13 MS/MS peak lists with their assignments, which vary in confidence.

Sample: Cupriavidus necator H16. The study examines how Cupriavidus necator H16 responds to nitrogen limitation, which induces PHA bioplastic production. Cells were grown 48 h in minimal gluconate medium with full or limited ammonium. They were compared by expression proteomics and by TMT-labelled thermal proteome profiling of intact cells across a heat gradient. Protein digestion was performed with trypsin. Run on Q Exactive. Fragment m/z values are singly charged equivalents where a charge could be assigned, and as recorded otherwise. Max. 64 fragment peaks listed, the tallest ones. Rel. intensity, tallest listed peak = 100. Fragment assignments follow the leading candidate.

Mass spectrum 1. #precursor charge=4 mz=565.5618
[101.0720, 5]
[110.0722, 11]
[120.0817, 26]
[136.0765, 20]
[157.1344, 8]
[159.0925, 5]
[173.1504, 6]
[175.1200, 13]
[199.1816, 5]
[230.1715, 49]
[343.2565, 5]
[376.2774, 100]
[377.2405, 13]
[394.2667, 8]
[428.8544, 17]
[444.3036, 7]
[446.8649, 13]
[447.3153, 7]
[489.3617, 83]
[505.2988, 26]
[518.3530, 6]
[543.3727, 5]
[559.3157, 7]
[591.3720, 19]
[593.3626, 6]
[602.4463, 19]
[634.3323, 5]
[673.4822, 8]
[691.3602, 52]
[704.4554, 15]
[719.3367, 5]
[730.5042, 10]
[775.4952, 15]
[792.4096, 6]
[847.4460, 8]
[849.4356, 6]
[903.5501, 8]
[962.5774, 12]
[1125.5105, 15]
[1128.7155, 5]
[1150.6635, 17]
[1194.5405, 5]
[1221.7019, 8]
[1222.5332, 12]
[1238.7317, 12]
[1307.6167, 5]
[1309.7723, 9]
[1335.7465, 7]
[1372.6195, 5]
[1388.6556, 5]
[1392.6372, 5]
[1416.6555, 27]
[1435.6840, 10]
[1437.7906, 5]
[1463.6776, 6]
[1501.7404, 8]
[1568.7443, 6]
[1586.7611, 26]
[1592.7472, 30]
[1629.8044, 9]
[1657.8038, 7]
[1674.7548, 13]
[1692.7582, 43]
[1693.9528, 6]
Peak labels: no ion series assigned
Proposed peptides: no peptide assigned

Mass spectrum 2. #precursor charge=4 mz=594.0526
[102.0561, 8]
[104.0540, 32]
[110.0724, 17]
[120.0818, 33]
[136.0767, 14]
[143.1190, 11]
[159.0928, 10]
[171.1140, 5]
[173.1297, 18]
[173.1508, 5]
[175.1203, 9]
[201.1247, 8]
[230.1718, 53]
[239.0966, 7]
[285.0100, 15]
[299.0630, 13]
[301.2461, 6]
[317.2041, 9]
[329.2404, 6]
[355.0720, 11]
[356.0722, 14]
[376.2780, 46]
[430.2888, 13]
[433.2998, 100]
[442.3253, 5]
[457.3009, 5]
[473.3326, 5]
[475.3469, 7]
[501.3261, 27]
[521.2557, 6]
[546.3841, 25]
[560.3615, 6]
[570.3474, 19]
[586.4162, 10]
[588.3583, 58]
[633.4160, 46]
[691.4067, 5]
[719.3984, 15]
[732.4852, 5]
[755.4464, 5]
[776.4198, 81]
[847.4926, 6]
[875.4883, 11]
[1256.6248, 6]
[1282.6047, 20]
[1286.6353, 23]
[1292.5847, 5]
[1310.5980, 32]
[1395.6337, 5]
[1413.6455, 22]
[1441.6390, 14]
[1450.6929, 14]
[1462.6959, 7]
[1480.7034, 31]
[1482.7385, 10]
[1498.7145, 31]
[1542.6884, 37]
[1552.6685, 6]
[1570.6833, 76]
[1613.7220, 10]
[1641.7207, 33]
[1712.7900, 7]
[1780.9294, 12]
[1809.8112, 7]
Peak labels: 376.28 = y1, 433.30 = y2, 546.38 = y3, 633.42 = y4, 732.49 = y5, 1498.71 = y12, 317.20 = b1, 430.29 = b2, 501.33 = b3, 588.36 = b4, 719.40 = b5, 776.42 = b6, 875.49 = b7, 1310.60 = b11, 1441.64 = b12, 1570.68 = b13, 1641.72 = b14, 1480.70 = y12-18, 570.35 = b4-18, 1292.58 = b11-18, 1552.67 = b13-18, 1809.81 = b16-18, 473.33 = a3, 560.36 = a4, 691.41 = a5, 847.49 = a7, 1282.60 = a11, 1413.65 = a12, 1542.69 = a13, 1613.72 = a14, 143.12 = int. AV-28, 171.11 = int. AV, 173.13 = int. SL-28, 201.12 = int. SL, 102.06 = immonium E, 104.05 = immonium M, 230.17 = intact tag
Proposed peptides:
1. [TMT6plex]-SLASMGVPDGQMEAVSLGK[TMT6plex] with a calcium ion in place of two protons (+37.947 Da) (unlocalised) [90%]

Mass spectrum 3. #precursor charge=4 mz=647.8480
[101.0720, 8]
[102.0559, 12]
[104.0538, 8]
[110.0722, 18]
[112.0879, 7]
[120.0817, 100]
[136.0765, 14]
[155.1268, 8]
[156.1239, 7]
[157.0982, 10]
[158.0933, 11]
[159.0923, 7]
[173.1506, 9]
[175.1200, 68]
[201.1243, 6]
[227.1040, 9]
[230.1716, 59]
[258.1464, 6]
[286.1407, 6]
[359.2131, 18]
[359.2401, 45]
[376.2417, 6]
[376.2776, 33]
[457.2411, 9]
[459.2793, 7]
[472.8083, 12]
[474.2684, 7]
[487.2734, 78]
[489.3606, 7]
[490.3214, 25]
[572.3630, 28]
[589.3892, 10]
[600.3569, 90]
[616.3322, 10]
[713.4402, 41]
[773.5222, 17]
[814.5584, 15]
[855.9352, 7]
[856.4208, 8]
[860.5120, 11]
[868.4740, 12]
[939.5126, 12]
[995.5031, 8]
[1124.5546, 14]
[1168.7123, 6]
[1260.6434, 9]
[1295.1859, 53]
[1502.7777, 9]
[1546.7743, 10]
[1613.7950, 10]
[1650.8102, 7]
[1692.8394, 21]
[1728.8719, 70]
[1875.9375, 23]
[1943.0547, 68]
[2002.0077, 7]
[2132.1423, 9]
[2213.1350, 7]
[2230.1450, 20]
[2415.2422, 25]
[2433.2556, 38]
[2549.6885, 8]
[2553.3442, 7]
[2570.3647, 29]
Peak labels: 175.12 = y1, 359.24 = y3, 474.27 = y4, 472.81 = y6^2+, 1502.78 = y10, 1728.87 = y12, 1875.94 = y13, 359.21 = b1, 487.27 = b2, 600.36 = b3, 713.44 = b4, 860.51 = b5, 2002.01 = b12, 2230.15 = b14, 158.09 = y1-17, 457.24 = y4-17, 1613.80 = y11-18, 855.94 = y12-18^2+, 856.42 = y12-17^2+, 2213.14 = b14-17, 459.28 = a2, 572.36 = a3, 227.10 = int. PE, 101.07 = immonium Q, 102.06 = immonium E, 112.09 = immonium R-17, 120.08 = immonium F, 136.08 = immonium Y, 230.17 = intact tag
Proposed peptides:
1. [TMT6plex]-EQIIFPEIEYDK[TMT6plex]IDALR with a calcium ion in place of two protons (+37.947 Da) (unlocalised) [90%]

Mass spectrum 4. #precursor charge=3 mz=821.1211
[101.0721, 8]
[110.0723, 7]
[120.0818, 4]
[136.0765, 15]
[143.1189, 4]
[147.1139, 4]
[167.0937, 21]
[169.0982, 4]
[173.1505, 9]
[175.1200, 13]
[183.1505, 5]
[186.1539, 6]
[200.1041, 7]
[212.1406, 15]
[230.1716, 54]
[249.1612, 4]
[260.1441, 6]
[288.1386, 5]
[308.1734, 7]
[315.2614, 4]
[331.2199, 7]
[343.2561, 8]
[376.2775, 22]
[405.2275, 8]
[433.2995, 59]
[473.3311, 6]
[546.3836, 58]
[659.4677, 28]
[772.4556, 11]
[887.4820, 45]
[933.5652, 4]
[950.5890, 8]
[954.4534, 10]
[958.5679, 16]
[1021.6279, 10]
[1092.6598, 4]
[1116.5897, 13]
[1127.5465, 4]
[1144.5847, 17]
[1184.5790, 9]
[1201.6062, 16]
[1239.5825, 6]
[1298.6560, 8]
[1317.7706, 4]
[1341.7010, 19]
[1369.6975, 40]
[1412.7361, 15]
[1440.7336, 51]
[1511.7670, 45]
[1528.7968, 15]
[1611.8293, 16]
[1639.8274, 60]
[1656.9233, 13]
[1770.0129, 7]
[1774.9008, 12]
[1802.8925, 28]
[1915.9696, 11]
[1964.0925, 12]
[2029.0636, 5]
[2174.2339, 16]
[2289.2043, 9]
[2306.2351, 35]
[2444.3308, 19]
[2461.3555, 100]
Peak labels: 376.28 = y1, 433.30 = y2, 546.38 = y3, 659.47 = y4, 950.59 = y6, 1021.63 = y7, 1092.66 = y8, 1317.77 = y11, 331.22 = b1, 772.46 = b5, 887.48 = b6, 1144.58 = b8, 1201.61 = b9, 1298.66 = b10, 1369.70 = b11, 1440.73 = b12, 1511.77 = b13, 1639.83 = b14, 1802.89 = b15, 1915.97 = b16, 2029.06 = b17, 933.57 = y6-17, 1184.58 = b9-17, 473.33 = a3, 1116.59 = a8, 1341.70 = a11, 1412.74 = a12, 1611.83 = a14, 1774.90 = a15, 2461.36 = prec, 169.10 = int. PA, 200.10 = int. AQ, 101.07 = immonium Q, 136.08 = immonium Y, 230.17 = intact tag
Proposed peptides:
1. [TMT6plex]-TIGRDDQQ[Deamidated]GPAAAQYIIGK[TMT6plex] [55%]
2. [TMT6plex]-TIGRDDQ[Deamidated]QGPAAAQYIIGK[TMT6plex] [45%]

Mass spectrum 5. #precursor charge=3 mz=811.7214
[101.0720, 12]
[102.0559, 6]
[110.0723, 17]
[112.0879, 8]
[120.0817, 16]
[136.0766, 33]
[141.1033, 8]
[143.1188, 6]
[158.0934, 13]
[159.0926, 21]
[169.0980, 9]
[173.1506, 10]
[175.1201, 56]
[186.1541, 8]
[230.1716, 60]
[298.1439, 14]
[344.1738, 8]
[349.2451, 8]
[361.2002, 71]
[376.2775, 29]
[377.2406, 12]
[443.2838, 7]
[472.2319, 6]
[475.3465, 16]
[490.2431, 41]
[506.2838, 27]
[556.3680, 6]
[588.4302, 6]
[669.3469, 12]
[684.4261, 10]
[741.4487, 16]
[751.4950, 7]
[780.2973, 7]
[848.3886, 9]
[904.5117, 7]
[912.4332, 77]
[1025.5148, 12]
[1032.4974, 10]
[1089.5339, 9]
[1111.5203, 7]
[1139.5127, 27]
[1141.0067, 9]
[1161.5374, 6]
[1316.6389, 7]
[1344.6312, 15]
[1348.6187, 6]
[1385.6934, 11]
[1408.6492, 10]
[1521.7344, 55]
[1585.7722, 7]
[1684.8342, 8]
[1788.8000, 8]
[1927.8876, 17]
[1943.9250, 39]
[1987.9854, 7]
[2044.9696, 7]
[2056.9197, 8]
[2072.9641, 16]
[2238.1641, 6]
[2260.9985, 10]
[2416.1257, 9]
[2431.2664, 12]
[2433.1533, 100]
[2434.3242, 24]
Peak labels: no ion series assigned
Proposed peptides: not identified

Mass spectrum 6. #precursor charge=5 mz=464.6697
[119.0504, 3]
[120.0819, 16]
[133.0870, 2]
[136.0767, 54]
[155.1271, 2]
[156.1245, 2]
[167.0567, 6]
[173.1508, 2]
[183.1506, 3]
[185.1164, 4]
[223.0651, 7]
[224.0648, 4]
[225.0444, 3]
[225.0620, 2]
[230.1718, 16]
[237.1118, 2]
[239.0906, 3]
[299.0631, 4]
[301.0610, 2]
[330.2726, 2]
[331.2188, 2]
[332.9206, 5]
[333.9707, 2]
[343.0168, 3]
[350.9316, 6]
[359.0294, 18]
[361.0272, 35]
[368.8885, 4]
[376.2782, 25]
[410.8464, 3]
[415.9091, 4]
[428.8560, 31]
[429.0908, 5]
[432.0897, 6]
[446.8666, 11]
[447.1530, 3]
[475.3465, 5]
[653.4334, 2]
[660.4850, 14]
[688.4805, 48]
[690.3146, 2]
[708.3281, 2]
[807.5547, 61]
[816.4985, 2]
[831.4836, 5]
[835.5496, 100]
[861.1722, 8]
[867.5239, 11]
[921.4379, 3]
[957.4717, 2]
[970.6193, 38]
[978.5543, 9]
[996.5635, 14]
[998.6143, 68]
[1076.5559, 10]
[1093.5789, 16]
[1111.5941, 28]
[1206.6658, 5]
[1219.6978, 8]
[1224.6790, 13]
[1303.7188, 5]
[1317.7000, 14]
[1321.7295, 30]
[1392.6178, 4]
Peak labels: 376.28 = y1, 475.35 = y2, 996.56 = y7, 1111.59 = y8, 1224.68 = y9, 1321.73 = y10, 331.22 = b1, 688.48 = b2, 835.55 = b3, 998.61 = b4, 978.55 = y7-18, 1093.58 = y8-18, 1206.67 = y9-18, 1303.72 = y10-18, 660.49 = a2, 807.55 = a3, 970.62 = a4, 120.08 = immonium F, 136.08 = immonium Y, 230.17 = intact tag
Proposed peptides:
1. [TMT6plex]-TK[TMT6plex]FYPIDEALGLVK[TMT6plex], carrying a calcium ion in place of two protons (+37.947 Da) at an undetermined site [90%]

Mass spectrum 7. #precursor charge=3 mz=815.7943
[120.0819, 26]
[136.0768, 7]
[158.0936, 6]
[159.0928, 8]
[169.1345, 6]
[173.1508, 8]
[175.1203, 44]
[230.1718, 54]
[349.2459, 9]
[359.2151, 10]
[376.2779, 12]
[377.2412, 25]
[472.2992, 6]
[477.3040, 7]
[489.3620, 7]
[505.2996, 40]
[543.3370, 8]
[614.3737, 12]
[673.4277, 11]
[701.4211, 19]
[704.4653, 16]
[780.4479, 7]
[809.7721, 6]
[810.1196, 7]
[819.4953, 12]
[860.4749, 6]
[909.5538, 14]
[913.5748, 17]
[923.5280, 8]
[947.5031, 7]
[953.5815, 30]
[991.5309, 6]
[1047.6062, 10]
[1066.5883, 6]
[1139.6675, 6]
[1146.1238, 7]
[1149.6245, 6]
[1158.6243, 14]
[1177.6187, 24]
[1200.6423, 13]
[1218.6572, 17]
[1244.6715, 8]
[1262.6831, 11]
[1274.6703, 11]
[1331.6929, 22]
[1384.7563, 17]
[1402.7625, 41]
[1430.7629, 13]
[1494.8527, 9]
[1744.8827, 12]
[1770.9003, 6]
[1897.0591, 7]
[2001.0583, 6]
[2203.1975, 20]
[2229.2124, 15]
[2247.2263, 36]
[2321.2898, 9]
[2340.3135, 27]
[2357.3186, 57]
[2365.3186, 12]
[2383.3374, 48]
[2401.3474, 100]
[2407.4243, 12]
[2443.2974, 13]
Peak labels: 175.12 = y1, 377.24 = b1, 505.30 = b2, 701.42 = b4, 913.57 = b6, 1177.62 = b8, 1274.67 = b9, 158.09 = y1-17, 953.58 = y8-18, 349.25 = a1, 477.30 = a2, 673.43 = a4, 1149.62 = a8, 810.12 = prec-17^3+, 120.08 = immonium F, 230.17 = intact tag
Proposed peptides:
1. [TMT6plex]-FQPVLVPEPTVEQTIVILR and a potassium ion in place of a proton (+37.956 Da), position not fixed by the fragments [40%]

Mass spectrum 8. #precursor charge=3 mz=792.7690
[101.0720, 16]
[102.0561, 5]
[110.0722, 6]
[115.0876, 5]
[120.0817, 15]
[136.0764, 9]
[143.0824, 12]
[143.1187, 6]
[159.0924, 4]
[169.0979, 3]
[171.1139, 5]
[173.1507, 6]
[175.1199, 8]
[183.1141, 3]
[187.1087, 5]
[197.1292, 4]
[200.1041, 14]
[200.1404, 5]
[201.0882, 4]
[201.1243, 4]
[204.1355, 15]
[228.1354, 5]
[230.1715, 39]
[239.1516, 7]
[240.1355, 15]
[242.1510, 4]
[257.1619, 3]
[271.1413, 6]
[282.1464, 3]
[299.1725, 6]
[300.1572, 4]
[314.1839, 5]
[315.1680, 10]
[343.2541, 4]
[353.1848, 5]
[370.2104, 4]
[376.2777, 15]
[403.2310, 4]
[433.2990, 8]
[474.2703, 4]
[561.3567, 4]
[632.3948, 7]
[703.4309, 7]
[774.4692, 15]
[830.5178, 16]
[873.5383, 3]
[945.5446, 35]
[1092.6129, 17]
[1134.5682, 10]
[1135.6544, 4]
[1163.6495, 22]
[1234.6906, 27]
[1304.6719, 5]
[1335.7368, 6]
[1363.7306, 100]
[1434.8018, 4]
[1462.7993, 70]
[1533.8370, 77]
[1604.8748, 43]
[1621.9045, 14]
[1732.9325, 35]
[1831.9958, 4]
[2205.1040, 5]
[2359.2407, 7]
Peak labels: 433.30 = y2, 561.36 = y3, 632.39 = y4, 703.43 = y5, 774.47 = y6, 873.54 = y7, 1134.57 = b8, 1304.67 = b10, 101.07 = immonium Q, 102.06 = immonium E, 120.08 = immonium F, 230.17 = intact tag
Proposed peptides:
1. [TMT6plex]-KQDDFAAEVAAQVAAAQK[TMT6plex]G [70%]
2. QK[TMT6plex]DDFAAEVAAQVAAAQK[TMT6plex]G [15%]

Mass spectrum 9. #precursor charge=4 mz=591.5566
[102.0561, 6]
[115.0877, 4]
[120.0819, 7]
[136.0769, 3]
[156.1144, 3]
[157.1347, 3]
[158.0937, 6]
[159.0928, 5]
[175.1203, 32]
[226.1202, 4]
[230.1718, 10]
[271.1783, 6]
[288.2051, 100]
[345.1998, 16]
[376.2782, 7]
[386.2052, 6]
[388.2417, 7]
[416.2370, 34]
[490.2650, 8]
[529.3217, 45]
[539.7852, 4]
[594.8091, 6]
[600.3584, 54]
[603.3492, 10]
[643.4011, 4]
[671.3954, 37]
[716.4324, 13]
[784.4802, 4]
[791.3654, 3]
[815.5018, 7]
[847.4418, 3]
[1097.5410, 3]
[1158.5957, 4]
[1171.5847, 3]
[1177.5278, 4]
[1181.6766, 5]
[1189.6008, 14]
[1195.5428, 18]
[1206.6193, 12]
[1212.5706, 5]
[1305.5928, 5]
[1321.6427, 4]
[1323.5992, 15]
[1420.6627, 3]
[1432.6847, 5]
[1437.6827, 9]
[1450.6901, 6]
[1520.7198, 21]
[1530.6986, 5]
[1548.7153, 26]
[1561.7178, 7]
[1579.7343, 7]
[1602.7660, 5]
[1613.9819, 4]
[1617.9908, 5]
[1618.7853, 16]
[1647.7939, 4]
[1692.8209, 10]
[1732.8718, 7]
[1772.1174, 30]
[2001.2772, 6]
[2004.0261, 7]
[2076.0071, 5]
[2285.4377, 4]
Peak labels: 175.12 = y1, 288.21 = y2, 490.27 = y4, 603.35 = y5, 716.43 = y6, 815.50 = y7, 1450.69 = y12, 1579.73 = y13, 1692.82 = y14, 345.20 = b1, 416.24 = b2, 529.32 = b3, 600.36 = b4, 671.40 = b5, 784.48 = b6, 1195.54 = b9, 1323.60 = b10, 1420.66 = b11, 1548.72 = b12, 1647.79 = b13, 2076.01 = b17, 158.09 = y1-17, 271.18 = y2-17, 386.21 = y3-17, 1432.68 = y12-18, 1561.72 = y13-18, 1177.53 = b9-18, 1305.59 = b10-18, 1530.70 = b12-18, 388.24 = a2, 643.40 = a5, 1520.72 = a12, 226.12 = int. QP, 102.06 = immonium E, 230.17 = intact tag
Proposed peptides:
1. [TMT6plex]-DALAALEEDQPQVLISDIR with a potassium ion in place of a proton (+37.956 Da) (unlocalised) [90%]

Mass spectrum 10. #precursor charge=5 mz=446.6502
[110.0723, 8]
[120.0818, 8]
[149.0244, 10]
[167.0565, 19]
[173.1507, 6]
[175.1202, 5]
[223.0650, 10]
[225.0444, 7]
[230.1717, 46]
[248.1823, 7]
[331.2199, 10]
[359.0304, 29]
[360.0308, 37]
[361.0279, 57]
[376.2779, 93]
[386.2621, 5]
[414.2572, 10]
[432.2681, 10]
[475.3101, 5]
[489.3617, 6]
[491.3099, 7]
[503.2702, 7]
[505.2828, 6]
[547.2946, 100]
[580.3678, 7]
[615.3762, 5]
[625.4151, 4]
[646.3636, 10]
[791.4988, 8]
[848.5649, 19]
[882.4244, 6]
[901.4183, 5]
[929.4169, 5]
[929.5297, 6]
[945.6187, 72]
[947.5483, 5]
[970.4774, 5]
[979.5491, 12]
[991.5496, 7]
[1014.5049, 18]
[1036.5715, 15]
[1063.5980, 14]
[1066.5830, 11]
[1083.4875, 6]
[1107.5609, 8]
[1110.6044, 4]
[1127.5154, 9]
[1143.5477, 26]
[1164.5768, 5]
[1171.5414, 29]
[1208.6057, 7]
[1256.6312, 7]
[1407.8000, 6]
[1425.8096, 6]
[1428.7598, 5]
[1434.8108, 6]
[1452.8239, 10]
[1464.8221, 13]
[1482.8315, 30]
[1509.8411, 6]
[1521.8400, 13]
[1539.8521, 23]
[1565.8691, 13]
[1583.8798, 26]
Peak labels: 376.28 = y1, 491.31 = y2, 848.56 = y3, 945.62 = y4, 1425.81 = y8, 1482.83 = y9, 1583.88 = y10, 331.22 = b1, 432.27 = b2, 547.29 = b3, 646.36 = b4, 1171.54 = b9, 1407.80 = y8-18, 1464.82 = y9-18, 1565.87 = y10-18, 414.26 = b2-18, 1143.55 = a9, 230.17 = intact tag
Proposed peptides:
1. [TMT6plex]-TTDVTGSIELPK[TMT6plex]DK[TMT6plex] + a calcium ion in place of two protons (+37.947 Da) (site open) [90%]

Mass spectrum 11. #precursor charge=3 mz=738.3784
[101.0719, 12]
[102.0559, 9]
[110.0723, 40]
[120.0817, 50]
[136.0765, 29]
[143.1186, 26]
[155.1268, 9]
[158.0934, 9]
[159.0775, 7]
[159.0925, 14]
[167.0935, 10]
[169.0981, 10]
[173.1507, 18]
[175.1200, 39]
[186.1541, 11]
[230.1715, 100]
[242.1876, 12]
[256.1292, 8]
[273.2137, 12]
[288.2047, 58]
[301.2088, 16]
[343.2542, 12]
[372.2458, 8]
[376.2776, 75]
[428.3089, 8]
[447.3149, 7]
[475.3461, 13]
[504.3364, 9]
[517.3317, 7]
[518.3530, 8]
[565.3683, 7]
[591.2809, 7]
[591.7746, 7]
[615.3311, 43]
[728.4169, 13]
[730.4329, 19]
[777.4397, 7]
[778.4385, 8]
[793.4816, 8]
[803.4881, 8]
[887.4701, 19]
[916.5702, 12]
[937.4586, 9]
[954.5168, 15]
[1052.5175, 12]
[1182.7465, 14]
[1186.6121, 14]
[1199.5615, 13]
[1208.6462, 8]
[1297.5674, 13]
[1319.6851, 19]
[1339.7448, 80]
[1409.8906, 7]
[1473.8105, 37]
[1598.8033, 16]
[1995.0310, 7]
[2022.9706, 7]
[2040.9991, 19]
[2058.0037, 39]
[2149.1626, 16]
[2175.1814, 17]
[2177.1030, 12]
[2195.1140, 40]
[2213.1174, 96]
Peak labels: 376.28 = y1, 475.35 = y2, 803.49 = y5, 916.57 = y6, 1598.80 = y12, 301.21 = b1, 372.25 = b2, 615.33 = b5, 728.42 = b6, 1297.57 = b11, 591.28 = y8-17^2+, 273.21 = a1, 2213.12 = prec, 101.07 = immonium Q, 102.06 = immonium E, 230.17 = intact tag
Proposed peptides:
1. [TMT6plex]-AAGADIVGMEDLAEQVK[TMT6plex] + a calcium ion in place of two protons (+37.947 Da) (site open) [90%]

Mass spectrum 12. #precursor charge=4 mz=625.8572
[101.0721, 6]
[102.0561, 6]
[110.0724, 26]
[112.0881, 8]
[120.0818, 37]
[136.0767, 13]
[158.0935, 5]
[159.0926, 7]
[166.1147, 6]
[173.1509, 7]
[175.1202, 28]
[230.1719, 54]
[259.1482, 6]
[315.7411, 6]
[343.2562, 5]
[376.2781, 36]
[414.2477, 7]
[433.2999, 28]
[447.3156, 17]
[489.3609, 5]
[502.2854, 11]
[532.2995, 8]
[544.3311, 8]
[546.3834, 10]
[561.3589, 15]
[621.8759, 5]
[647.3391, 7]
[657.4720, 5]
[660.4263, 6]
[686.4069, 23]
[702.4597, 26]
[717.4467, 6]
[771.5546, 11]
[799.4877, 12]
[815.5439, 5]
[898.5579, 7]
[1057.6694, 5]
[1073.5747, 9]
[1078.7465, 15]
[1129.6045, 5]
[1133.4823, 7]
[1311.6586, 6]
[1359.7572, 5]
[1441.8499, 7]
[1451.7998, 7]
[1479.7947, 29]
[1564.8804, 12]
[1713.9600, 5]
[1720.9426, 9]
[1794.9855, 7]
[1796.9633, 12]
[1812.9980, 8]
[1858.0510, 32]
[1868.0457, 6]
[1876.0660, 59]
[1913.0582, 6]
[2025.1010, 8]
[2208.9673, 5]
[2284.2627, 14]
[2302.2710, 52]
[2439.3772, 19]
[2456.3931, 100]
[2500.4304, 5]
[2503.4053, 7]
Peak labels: no ion series assigned
Proposed peptides: no reliable match

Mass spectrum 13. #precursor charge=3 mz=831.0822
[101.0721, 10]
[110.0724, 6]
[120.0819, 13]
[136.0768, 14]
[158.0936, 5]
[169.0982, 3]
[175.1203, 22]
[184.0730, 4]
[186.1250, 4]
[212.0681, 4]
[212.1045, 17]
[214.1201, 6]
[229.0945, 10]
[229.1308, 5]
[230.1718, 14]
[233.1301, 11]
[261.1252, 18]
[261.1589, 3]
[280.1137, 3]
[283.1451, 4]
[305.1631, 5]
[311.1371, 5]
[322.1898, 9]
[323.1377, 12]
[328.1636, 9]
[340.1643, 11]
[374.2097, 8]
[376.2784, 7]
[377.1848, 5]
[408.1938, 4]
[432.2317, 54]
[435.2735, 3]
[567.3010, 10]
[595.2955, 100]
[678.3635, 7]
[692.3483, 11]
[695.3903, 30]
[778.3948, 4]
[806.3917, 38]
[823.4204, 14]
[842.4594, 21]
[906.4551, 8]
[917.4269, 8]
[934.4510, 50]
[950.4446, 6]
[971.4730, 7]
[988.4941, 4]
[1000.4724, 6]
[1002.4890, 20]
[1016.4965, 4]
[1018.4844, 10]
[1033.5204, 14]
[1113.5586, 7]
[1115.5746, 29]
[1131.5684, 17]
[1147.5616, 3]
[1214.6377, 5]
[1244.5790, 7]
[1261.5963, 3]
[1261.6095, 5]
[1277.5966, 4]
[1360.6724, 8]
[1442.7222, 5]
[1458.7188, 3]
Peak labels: no ion series assigned
Proposed peptides: unidentified